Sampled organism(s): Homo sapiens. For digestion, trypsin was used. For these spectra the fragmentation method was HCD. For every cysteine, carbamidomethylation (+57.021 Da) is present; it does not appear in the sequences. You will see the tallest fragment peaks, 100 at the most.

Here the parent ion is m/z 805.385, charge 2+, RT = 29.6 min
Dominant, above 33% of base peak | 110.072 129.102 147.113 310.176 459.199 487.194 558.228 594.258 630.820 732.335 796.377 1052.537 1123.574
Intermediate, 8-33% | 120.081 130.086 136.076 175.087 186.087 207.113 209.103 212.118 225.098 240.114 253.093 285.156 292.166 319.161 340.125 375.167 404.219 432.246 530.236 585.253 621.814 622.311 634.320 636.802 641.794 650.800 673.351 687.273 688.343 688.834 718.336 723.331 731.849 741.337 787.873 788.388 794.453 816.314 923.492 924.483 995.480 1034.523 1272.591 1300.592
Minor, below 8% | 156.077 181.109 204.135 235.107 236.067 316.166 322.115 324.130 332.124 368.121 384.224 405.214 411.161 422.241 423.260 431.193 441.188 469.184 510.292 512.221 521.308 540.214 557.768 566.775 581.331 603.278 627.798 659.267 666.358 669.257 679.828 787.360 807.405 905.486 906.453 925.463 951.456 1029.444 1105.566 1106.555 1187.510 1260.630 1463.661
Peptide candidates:
1. FSDHAEEGRASIYK | almost certain, 99%
Modifications: none | Molecular formula: C70H104N20O24 | Monoisotopic mass: 1608.7532 Da | Species: Homo sapiens
Identified fragments: 147.11 -> y1, 310.18 -> y2, 423.26 -> y3, 510.29 -> y4, 581.33 -> y5, 794.45 -> y7, 923.49 -> y8, 1052.54 -> y9, 1123.57 -> y10, 1260.63 -> y11, 630.82 -> y11^2, 731.85 -> y13^2, 235.11 -> b2, 487.19 -> b4, 558.23 -> b5, 687.27 -> b6, 816.31 -> b7, 1029.44 -> b9, 1187.51 -> b11, 594.26 -> b11^2, 1300.59 -> b12, 650.80 -> b12^2, 1463.66 -> b13, 732.34 -> b13^2, 129.10 -> y1-H2O, 130.09 -> y1-NH3, 292.17 -> y2-H2O, 905.49 -> y8-H2O, 1034.52 -> y9-H2O, 1105.57 -> y10-H2O, 1106.56 -> y10-NH3, 621.81 -> y11-H2O^2, 622.31 -> y11-NH3^2, 332.12 -> b3-H2O, 469.18 -> b4-H2O, 669.26 -> b6-H2O, 585.25 -> b11-H2O^2, 641.79 -> b12-H2O^2, 723.33 -> b13-H2O^2, 207.11 -> a2, 459.20 -> a4, 530.24 -> a5, 1272.59 -> a12, 796.38 -> p-H2O^2, 181.11 -> internal-HA-CO, 209.10 -> internal-HA, 225.10 -> internal-DH-CO, 253.09 -> internal-DH, 322.12 -> internal-SDH-H2O, 324.13 -> internal-DHA, 340.13 -> internal-SDH, 411.16 -> internal-SDHA, 110.07 -> imm(H), 120.08 -> imm(F), 136.08 -> imm(Y)